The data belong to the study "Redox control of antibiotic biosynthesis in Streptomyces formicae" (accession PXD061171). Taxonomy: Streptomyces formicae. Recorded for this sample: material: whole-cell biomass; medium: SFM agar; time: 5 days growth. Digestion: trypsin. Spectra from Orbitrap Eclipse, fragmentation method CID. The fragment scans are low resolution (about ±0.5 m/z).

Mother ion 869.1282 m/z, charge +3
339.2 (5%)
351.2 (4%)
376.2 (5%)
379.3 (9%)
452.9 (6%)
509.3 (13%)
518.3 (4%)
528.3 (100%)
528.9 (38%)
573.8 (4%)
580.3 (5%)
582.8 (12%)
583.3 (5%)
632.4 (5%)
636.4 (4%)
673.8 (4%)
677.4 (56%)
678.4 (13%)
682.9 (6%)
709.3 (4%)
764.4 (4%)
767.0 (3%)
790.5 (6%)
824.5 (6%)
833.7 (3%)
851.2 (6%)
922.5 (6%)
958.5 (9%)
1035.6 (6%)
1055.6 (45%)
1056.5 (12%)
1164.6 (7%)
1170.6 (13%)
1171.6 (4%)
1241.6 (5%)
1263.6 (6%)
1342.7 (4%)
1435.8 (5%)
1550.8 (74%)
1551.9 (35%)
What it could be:
#1 [+304.2071]-APYQGTLEVTADPPALPPGGHGR, 99%
Modified residues: a TMTpro tag on the N-terminus
Intensity explained: 86%
Bonds covered: 14 of 22
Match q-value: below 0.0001
Source protein: Alpha-N-acetylglucosaminidase (KY5_2214, A0A291Q6K1)
Residues: 741-763
Neutral mass: 2604.363 Da
Stretches of unproven order: P2-Y3, G5-T6, P14-A15, P18-R23
Ion assignments:
* 580.3 = y6
* 677.4 = y7
* 339.2 = y7 2+
* 790.5 = y8
* 958.5 = y10
* 1055.6 = y11
* 528.3 = y11 2+
* 1170.6 = y12
* 1241.6 = y13
* 1342.7 = y14
* 376.2 = b1
* 636.4 = b3
* 764.4 = b4
* 922.5 = b6
* 1035.6 = b7
* 1164.6 = b8
* 582.8 = b8 2+
* 1263.6 = b9
* 632.4 = b9 2+
* 682.9 = b10 2+
* 1435.8 = b11
* 1550.8 = b12
* 824.5 = b13 2+
* 351.2 = y3-H2O
* 509.3 = b7-H2O 2+
* 709.3 = b11-H2O 2+
* 767.0 = b12-H2O 2+
* 678.4 = y7 M+1
* 1056.5 = y11 M+1
* 1171.6 = y12 M+1
* 1551.9 = b12 M+1